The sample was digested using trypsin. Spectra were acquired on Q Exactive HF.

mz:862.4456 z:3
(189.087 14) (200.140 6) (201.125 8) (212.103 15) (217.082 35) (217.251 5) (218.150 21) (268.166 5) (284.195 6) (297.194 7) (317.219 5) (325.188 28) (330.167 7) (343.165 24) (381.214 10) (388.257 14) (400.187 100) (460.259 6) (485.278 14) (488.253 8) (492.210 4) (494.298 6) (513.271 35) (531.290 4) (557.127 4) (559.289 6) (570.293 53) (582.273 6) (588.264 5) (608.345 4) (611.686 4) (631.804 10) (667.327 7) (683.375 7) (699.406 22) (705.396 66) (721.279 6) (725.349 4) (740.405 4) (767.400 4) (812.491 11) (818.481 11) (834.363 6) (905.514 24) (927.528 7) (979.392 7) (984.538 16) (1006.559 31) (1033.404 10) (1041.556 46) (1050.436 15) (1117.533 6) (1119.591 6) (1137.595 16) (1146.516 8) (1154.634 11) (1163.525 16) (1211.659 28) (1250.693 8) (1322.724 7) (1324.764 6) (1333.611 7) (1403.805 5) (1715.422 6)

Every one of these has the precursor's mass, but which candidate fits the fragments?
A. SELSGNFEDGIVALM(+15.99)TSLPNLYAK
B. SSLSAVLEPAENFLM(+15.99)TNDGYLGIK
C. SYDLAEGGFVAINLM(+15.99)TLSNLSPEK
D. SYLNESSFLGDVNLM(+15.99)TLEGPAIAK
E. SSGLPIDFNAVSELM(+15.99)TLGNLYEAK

It's A: SELSGNFEDGIVALM(+15.99)TSLPNLYAK.

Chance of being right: 90%
What each peak is: 218.150 = y2 | 381.214 = y3 | 494.298 = y4 | 608.345 = y5 | 705.396 = y6 | 818.481 = y7 | 905.514 = y8 | 1006.559 = y9 | 217.082 = b2 | 330.167 = b3 | 588.264 = b6 | 979.392 = b9 | 200.140 = y2-H2O | 201.125 = y2-NH3 | 189.087 = a2 | 284.195 = int IVA | 325.188 = int LPN | 488.253 = int PNLY | 559.289 = int PNLYA